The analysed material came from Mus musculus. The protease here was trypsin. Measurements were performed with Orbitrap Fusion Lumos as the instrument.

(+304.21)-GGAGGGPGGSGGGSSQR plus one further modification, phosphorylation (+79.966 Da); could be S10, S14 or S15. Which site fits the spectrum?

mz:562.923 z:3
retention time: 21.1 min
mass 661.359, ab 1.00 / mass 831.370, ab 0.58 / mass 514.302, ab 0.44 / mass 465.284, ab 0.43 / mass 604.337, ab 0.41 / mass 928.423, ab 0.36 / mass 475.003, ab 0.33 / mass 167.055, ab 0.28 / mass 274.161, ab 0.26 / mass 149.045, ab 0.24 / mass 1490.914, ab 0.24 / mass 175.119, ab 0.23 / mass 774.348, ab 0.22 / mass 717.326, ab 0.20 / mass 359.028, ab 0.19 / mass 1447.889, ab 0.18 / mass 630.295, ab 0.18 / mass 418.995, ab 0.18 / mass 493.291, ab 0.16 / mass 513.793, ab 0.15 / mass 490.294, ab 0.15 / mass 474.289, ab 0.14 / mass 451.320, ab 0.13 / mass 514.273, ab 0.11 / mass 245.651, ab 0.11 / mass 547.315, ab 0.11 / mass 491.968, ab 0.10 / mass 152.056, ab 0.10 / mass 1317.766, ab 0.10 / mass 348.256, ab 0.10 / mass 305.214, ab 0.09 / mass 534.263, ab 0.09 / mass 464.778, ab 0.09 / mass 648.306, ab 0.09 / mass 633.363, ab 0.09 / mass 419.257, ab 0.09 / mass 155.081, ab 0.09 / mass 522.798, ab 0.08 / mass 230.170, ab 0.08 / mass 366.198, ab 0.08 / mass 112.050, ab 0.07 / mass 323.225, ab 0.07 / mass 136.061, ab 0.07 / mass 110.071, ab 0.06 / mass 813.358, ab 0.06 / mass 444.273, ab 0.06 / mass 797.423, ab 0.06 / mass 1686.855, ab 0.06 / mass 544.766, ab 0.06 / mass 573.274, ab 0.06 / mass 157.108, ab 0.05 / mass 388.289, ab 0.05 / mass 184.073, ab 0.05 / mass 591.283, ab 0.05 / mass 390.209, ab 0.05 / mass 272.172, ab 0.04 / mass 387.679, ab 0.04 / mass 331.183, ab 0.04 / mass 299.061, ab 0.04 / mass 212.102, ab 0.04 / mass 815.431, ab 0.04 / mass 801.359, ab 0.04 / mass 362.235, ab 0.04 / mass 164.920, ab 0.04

The modification must be on S10, not on S14, to fit y5 at 534.263, y6 at 591.283 and y7 at 648.306. When tested against y5 at 534.263, y6 at 591.283 and y7 at 648.306, the placement at S10 holds and the placement at S15 does not. The modified site is S10, giving (+304.21)-GGAGGGPGGS(+79.97)GGGSSQR.

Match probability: 0.98
Fragment assignments:
y1	175.12
y3	390.21
y5	534.26
y6	591.28
y7	648.31
b1	362.24
b2	419.26
b3	490.29
b4	547.32
b5	604.34
b6	661.36
b8	815.43
y1-H2O	157.11
y6-H2O	573.27
y7-H2O	630.30
y8-H3PO4	717.33
y9-H3PO4	774.35
y9-H3PO4^2	387.68
y10-H3PO4	831.37
y11-H3PO4	928.42
b8-H2O	797.42
a6	633.36
int. GP	155.08
int. GGP	212.10
tag ion	305.21